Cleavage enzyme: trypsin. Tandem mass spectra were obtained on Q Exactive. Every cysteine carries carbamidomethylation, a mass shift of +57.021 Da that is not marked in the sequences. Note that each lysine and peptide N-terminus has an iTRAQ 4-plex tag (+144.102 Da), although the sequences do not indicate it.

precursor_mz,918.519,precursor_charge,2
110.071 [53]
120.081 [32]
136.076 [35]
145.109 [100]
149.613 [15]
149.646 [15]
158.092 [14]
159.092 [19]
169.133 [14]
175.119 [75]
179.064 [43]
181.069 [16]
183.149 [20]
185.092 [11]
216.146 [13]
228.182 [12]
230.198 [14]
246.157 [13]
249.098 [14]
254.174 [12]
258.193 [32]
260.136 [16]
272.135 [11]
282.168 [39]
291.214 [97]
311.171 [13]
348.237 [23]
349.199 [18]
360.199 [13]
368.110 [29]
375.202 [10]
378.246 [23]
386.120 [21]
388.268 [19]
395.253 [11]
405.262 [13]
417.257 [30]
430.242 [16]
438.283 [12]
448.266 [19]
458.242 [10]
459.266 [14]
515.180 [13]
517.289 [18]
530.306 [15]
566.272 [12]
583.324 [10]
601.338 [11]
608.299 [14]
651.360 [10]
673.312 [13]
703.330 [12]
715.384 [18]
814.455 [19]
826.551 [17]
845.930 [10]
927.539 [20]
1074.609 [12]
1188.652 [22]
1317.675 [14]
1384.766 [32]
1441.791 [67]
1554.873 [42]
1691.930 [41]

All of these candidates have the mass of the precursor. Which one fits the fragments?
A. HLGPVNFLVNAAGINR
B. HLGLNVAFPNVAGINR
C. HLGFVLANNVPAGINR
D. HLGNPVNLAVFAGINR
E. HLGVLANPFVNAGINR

Choice A (HLGPVNFLVNAAGINR).

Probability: 0.99
Interpreted peaks:
110.07  Imm-H
120.08  Imm-F
145.11  cleaved tag
158.09  y1-NH3
175.12  y1
254.17  a1
272.14  y2-NH3
282.17  b1
311.17  int. PVN
375.20  int. NFL
395.25  b2
458.24  int. PVNF
459.27  y4
530.31  y5
601.34  y6
715.38  y7
814.46  y8
927.54  y9
1074.61  y10
1188.65  y11
1384.77  y13
1441.79  y14
1554.87  y15